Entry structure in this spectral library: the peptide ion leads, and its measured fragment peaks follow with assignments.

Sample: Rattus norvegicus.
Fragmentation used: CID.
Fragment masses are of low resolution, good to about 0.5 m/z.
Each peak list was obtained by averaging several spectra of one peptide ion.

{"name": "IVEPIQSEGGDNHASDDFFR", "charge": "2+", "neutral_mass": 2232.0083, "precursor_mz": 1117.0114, "data": [[469.3, 0.166, "y3"], [470.3, 0.041, "y3 iso1"], [584.3, 0.193, "y4"], [585.3, 0.061, "y4 iso1"], [699.3, 0.039, "y5"], [784.4, 0.043], [786.5, 0.156, "y6"], [787.3, 0.052], [832.7, 0.070], [833.5, 0.051], [857.4, 0.152, "y7"], [858.4, 0.058, "y7 iso1"], [929.2, 0.065], [937.8, 0.145], [938.2, 0.260], [939.2, 0.092], [946.7, 1.000, "y17++"], [947.6, 0.403], [993.3, 0.076], [994.4, 0.133, "y8"], [995.4, 0.043, "y8 iso1"], [1002.2, 0.275], [1002.7, 0.192], [1010.8, 0.111, "y18++"], [1011.7, 0.089], [1035.5, 0.039], [1063.6, 0.043], [1076.2, 0.042], [1080.9, 0.065], [1082.4, 0.037], [1085.2, 0.120], [1086.4, 0.067], [1088.5, 0.044], [1090.1, 0.059], [1090.8, 0.093], [1091.4, 0.146, "y9-NH3"], [1092.6, 0.096, "y9-NH3 iso1"], [1093.5, 0.047], [1094.6, 0.056], [1098.6, 0.198], [1099.7, 0.262], [1100.6, 0.076], [1280.5, 0.058, "y11"], [1281.5, 0.046, "y11 iso1"], [1337.5, 0.203, "y12"], [1338.5, 0.155, "y12 iso1"], [1339.6, 0.056], [1376.7, 0.063, "b13"], [1377.6, 0.051, "b13 iso1"], [1447.6, 0.101, "b14"], [1448.6, 0.084], [1449.5, 0.045], [1466.6, 0.053, "y13"], [1535.6, 0.050, "y14-H2O"], [1536.6, 0.040], [1553.6, 0.164, "y14"], [1554.5, 0.126, "y14 iso1"], [1555.6, 0.047], [1649.6, 0.099, "b16"], [1650.6, 0.066, "b16 iso1"], [1664.7, 0.051, "y15-NH3"], [1665.7, 0.042, "y15-NH3 iso1"], [1764.7, 0.116, "b17"], [1765.7, 0.076, "b17 iso1"]]}
Chance of being right: 0.99

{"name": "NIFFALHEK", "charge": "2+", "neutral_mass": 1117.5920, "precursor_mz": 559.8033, "data": [[183.2, 0.037], [200.2, 0.276, "a2"], [201.2, 0.032], [222.3, 0.038], [228.1, 0.141, "b2"], [240.2, 0.062], [258.3, 0.036], [276.2, 0.059, "y2"], [375.2, 0.191, "b3"], [376.4, 0.046, "b3 iso1"], [413.2, 0.094, "y3"], [446.5, 0.193, "y7++"], [460.0, 0.026], [474.1, 0.028], [503.1, 0.063], [504.0, 0.026], [507.8, 0.112], [508.6, 0.046], [516.3, 0.036], [521.1, 0.027], [522.1, 0.026], [526.2, 0.101, "y4"], [527.4, 0.034], [536.8, 0.031], [537.7, 0.065], [538.5, 0.039], [539.6, 0.036], [541.2, 0.030], [542.6, 0.108], [543.5, 0.064], [544.6, 0.032], [545.7, 0.059], [546.8, 0.078], [547.5, 0.065], [548.6, 0.056], [549.2, 0.051], [550.2, 0.102], [551.2, 0.292], [552.1, 0.139], [552.8, 0.135], [593.2, 0.030, "b5"], [597.3, 0.142, "y5"], [598.3, 0.062, "y5 iso1"], [631.9, 0.029], [650.2, 0.030], [660.5, 0.027], [688.6, 0.029], [689.5, 0.047], [706.6, 0.034], [708.9, 0.203], [709.6, 0.279], [710.5, 0.044], [726.2, 0.032], [740.0, 0.036], [744.4, 0.320, "y6"], [745.4, 0.140, "y6 iso1"], [746.4, 0.053], [843.4, 0.084, "b7"], [844.6, 0.055, "b7 iso1"], [873.6, 0.037], [891.5, 1.000, "y7"], [892.5, 0.494, "y7 iso1"], [893.6, 0.130], [972.4, 0.044, "b8"]]}
Chance of being right: 0.99

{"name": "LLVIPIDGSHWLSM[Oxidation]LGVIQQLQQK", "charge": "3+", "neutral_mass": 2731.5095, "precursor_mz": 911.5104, "data": [[385.3, 0.074], [386.3, 0.077], [403.3, 0.126, "y3"], [516.4, 0.077, "y4"], [627.4, 0.031, "y5-NH3"], [644.4, 0.082, "y5"], [755.5, 0.044], [762.0, 0.030], [772.4, 0.126, "y6"], [773.5, 0.043, "y6 iso1"], [789.9, 0.042, "b14++"], [818.6, 0.061], [832.7, 0.029], [846.6, 0.051, "b15++"], [847.2, 0.029], [867.5, 0.027, "y7-H2O"], [868.3, 0.060], [875.2, 0.162, "b16++"], [876.2, 0.092], [876.9, 0.062], [884.2, 0.050], [885.5, 0.150, "y7"], [886.5, 0.058, "y7 iso1"], [888.5, 0.043], [889.7, 0.044], [890.4, 0.057], [891.4, 0.033], [892.5, 0.037], [893.6, 0.056], [894.5, 0.040], [895.3, 0.037], [897.2, 0.048], [898.0, 0.036], [900.6, 0.027], [924.6, 0.121, "b17++"], [925.5, 0.042], [981.1, 0.159, "b18++"], [982.1, 0.073], [984.9, 0.043], [985.7, 0.035], [1041.6, 0.047, "y9"], [1042.7, 0.029], [1045.3, 0.121, "b19++"], [1046.3, 0.056], [1109.4, 0.236, "b20++"], [1110.3, 0.135], [1111.1, 0.029], [1139.0, 0.041], [1139.8, 0.049], [1147.9, 0.284, "y20++"], [1148.9, 0.129], [1156.8, 0.044], [1157.3, 0.038], [1165.8, 1.000, "b21++"], [1166.7, 0.404], [1167.5, 0.050], [1204.3, 0.062, "y21++"], [1205.5, 0.036], [1229.8, 0.340, "b22++"], [1230.7, 0.163], [1254.0, 0.077], [1254.8, 0.037], [1293.9, 0.256, "b23++"], [1294.8, 0.128]]}
Chance of being right: 0.99

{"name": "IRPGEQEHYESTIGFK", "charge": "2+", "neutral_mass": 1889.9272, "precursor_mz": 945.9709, "data": [[351.3, 0.207, "y3"], [503.4, 0.276], [553.4, 0.205, "b5"], [620.6, 0.508], [652.4, 0.385, "y6"], [654.7, 0.149], [696.6, 0.392], [697.2, 0.188], [705.5, 0.379], [706.4, 0.151], [714.5, 0.191, "b12++"], [762.2, 0.381], [762.7, 0.158], [771.2, 0.239], [781.4, 0.219, "y7"], [790.6, 0.292], [799.2, 0.507], [800.2, 0.596], [810.4, 0.459, "b7"], [811.6, 0.439], [830.9, 0.415], [831.6, 0.260], [859.3, 0.307], [860.3, 0.154], [863.9, 0.300], [864.7, 0.224], [872.8, 1.000], [873.6, 0.772], [882.2, 0.314], [888.5, 0.158], [892.5, 0.274], [904.7, 0.154], [912.5, 0.204], [914.2, 0.309], [915.2, 0.207], [916.3, 0.212], [917.3, 0.140], [919.4, 0.298], [923.8, 0.199], [924.8, 0.214], [926.5, 0.438], [927.5, 0.313], [928.4, 0.866], [929.3, 0.486], [930.1, 0.198], [930.8, 0.198], [932.2, 0.181], [932.8, 0.232], [933.5, 0.188], [935.7, 0.504], [936.8, 0.224], [1081.5, 0.256, "y9"], [1082.5, 0.240], [1110.5, 0.258, "b9"], [1111.5, 0.164, "b9 iso1"], [1239.6, 0.603, "b10"], [1240.5, 0.365, "b10 iso1"], [1385.7, 0.191], [1409.6, 0.145, "b12-H2O"], [1540.6, 0.446, "b13"], [1541.7, 0.296, "b13 iso1"], [1597.7, 0.156, "b14"], [1621.7, 0.393, "y14"], [1622.7, 0.304, "y14 iso1"]]}
Chance of being right: 0.99

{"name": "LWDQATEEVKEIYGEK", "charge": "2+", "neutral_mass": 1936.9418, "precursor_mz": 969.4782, "data": [[496.4, 0.497, "y4"], [609.3, 0.357, "y5"], [720.4, 0.243, "y6-H2O"], [738.4, 0.559, "y6"], [739.5, 0.221, "y6 iso1"], [744.7, 0.264], [745.2, 0.203], [753.8, 1.000], [754.6, 0.580], [755.6, 0.189], [762.6, 0.666, "y13++"], [763.6, 0.205], [811.2, 0.273], [811.8, 0.225], [819.3, 0.178], [820.2, 0.967, "y14++"], [821.2, 0.317], [866.5, 0.649, "y7"], [867.6, 0.312, "y7 iso1"], [910.7, 0.202], [911.1, 0.180], [912.8, 0.297], [913.6, 0.258], [915.4, 0.372], [916.5, 0.172], [934.8, 0.172], [936.6, 0.268], [937.4, 0.198], [938.3, 0.348], [939.4, 0.276], [940.6, 0.195], [941.4, 0.175], [942.4, 0.199], [943.3, 0.182], [947.5, 0.456], [947.8, 0.516], [948.9, 0.528], [950.3, 0.493], [951.3, 0.520], [952.3, 0.622], [953.2, 0.471], [954.2, 0.599], [955.4, 0.496], [956.5, 0.318], [957.3, 0.292], [958.7, 0.253], [960.5, 0.425, "p-H2O++"], [961.2, 0.284], [1072.5, 0.245, "b9"], [1073.5, 0.205, "b9 iso1"], [1094.5, 0.456, "y9"], [1095.6, 0.247, "y9 iso1"], [1207.6, 0.184], [1223.6, 0.351, "y10"], [1224.6, 0.261, "y10 iso1"], [1306.7, 0.177, "y11-H2O"], [1324.6, 0.688, "y11"], [1325.6, 0.494, "y11 iso1"], [1326.7, 0.194], [1329.6, 0.189, "b11"], [1395.6, 0.358, "y12"], [1396.8, 0.274], [1442.5, 0.300, "b12"], [1443.6, 0.239, "b12 iso1"]]}
Chance of being right: 0.99